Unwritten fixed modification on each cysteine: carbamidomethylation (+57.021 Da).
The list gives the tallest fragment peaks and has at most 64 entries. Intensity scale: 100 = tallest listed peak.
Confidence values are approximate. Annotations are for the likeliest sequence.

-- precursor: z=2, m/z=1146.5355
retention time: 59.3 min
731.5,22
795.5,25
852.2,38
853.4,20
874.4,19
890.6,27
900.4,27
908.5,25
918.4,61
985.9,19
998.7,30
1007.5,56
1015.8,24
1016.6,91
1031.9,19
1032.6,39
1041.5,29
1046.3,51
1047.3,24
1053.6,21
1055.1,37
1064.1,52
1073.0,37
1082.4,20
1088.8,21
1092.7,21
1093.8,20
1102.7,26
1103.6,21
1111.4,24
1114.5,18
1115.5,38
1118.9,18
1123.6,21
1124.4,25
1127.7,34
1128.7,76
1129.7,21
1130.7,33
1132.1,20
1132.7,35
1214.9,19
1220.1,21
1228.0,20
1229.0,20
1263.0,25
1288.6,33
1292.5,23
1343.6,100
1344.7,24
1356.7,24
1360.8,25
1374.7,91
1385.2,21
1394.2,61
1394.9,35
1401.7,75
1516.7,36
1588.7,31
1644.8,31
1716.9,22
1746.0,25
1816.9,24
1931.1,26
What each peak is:
- y10, 1132.7
- y12 +NQ, 1374.7
- y14 +DV, 1588.7
- y15 +Q, 1716.9
- b8, 918.4
- b9 +N, 1032.6
- b11 +QQ, 1288.6
- b12 +L, 1401.7
- b13 +D, 1516.7
- b14 +Q, 1644.8
- b16 +TA, 1816.9
- y8-17, 874.4
- y12-18, 1356.7
- b8-18, 900.4
- a8, 890.6
Potential peptides: {"M[Oxidation]SDLLQDVNQQLDQTANTLE": "99%"}
Calculated monoisotopic mass: 2291.0587 Da; Precursor error: -1.0 ppm; Share of listed intensity explained: 27%; Backbone bonds with an ion: 10 of 19; Protein match: Protein YukE (yukE, C0SP85); Precursor neutral mass: 2291.056 Da; Cleavage: one end was not made by the enzyme; Residues the ladder does not order: M1-L5, D7-V8, T15-A16, N17-E20

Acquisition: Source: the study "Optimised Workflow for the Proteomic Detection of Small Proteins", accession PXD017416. Organism(s): Bacillus subtilis subsp. subtilis str. 168. Recorded for this sample: strain: 168 trp+; material: cells (intracellular proteins); extract: Lys-C digest; method: LTQ Orbitrap Elite, CID. MS/MS fragmentation: CID. Fragment tolerance: 0.5 m/z.